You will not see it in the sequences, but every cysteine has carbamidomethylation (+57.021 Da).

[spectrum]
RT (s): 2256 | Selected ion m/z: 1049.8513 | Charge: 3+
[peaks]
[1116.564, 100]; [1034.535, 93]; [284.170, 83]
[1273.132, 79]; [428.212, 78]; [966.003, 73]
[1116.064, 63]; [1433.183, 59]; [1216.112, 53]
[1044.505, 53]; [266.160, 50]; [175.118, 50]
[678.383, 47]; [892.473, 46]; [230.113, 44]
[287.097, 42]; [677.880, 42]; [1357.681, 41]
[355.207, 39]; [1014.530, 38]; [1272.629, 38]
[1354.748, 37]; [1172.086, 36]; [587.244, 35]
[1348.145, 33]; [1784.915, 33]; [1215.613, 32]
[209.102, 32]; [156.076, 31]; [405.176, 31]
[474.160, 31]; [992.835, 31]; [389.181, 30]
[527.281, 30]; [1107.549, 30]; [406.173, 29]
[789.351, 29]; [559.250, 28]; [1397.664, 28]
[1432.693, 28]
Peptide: GDNFGLNAQYHFGTVGDALRPYVSGGVAHK
Assignment confidence: high
Alternative assignments: n/a
Modified residues: none | Formula: C141H207N41O42 | Mass error: -0.1 ppm | Share of listed intensity explained: 69% | Bond coverage: 13 of 29 | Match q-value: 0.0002 | Precursor neutral mass: 3146.532 Da | Residues whose order the peaks leave open: G1-N3, G5-L6, G13-D17, A18-R20, P21-V27, H29-K30
Assigned peaks: 209.10 int. AH, 266.16 y2-H2O+, 284.17 y2+, 287.10 b3+, 355.21 y3+, 474.16 b5-NH3+, 587.24 b6-NH3+, 677.88 y13++, 678.38 y13++ isotope, 789.35 b8+, 892.47 y18++, 966.00 y19++, 1014.53 y10+, 1034.54 y20++, 1107.55 y21-NH3++, 1116.06 y21++, 1116.56 y21++ isotope, 1215.61 y23++, 1216.11 y23++ isotope, 1272.63 y24++, 1273.13 y24++ isotope, 1354.75 y13+, 1357.68 y26++, 1432.69 b28++, 1433.18 b28++ isotope

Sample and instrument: Digested with trypsin. Instrument: Orbitrap Fusion Lumos, HCD.